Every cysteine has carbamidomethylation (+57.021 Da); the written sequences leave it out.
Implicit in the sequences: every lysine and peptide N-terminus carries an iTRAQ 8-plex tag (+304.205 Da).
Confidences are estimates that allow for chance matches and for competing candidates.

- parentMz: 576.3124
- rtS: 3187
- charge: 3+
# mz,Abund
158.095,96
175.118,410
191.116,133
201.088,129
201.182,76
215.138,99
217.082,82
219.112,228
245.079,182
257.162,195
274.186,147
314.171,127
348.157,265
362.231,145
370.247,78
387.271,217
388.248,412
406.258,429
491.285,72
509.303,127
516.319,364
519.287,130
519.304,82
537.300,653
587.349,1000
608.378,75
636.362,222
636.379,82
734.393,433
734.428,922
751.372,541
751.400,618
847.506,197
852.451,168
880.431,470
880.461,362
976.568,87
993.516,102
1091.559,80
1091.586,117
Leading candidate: TMVDELFAEIVR, 99%
Modifications: only the fixed ones | Calculated monoisotopic mass: 1725.9278 Da | Mass error: -7.2 ppm | Share of listed intensity explained: 74% | Backbone bonds with an ion: 11 of 11 | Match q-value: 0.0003 | Protein match: Ras-related protein Rap-2 (RAP2A, A0ABI7YGQ6) | Protein's organism: Felis catus
Fragment annotation: [(158.095, "y1-NH3"), (175.118, "y1"), (191.116, "int. FA-CO"), (201.088, "int. AE"), (217.082, "int. DE-CO"), (219.112, "int. FA"), (245.079, "int. DE"), (257.162, "y2-NH3"), (274.186, "y2"), (314.171, "int. AEI"), (348.157, "int. FAE"), (370.247, "y3-NH3"), (387.271, "y3"), (406.258, "b1"), (509.303, "a2"), (516.319, "y4"), (519.287, "b2-H2O"), (537.300, "b2"), (587.349, "y5"), (608.378, "a3"), (636.362, "b3"), (734.428, "y6"), (751.400, "b4"), (847.506, "y7"), (880.431, "b5"), (993.516, "b6"), (1091.586, "y9")]

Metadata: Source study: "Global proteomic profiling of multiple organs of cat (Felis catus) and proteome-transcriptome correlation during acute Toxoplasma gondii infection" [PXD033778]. Sample species: Felis catus. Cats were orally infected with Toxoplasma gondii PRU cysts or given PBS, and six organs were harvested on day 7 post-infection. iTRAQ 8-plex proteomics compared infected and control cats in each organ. Sample conditions: time: 7 days post-infection. enzyme=trypsin. Recorded on TripleTOF 5600.